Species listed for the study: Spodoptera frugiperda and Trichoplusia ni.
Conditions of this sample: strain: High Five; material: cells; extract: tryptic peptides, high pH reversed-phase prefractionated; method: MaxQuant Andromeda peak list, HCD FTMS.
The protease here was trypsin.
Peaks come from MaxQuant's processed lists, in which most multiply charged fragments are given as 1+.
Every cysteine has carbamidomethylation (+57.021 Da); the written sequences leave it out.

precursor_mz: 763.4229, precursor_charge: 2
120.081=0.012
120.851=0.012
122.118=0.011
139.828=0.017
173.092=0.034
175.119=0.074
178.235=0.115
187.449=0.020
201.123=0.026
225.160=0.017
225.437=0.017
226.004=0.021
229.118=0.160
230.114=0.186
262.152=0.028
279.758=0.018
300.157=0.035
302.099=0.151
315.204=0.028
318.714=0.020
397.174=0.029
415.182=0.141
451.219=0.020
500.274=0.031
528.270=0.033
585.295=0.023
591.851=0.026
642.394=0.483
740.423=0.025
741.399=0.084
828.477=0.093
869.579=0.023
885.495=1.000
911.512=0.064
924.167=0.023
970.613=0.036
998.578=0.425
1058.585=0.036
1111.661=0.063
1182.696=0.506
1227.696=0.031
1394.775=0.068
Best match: LDADLLGWPGLLSR 99%
Modifications: none
Molecular formula: C70H112N18O20
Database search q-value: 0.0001
Measured neutral mass: 1524.831 Da
Residues whose order the peaks leave open: L1-D2, P9-L12
Assignments: {"y(1)": 175.119, "a(2)": 201.123, "b(2)": 229.118, "y(2)": 262.152, "b(3)": 300.157, "internal-DAD": 302.099, "b(4)-H2O": 397.174, "b(4)": 415.182, "a(5)": 500.274, "b(5)": 528.270, "y(6)": 642.394, "y(7)": 828.477, "y(8)": 885.495, "y(9)": 998.578, "y(10)": 1111.661}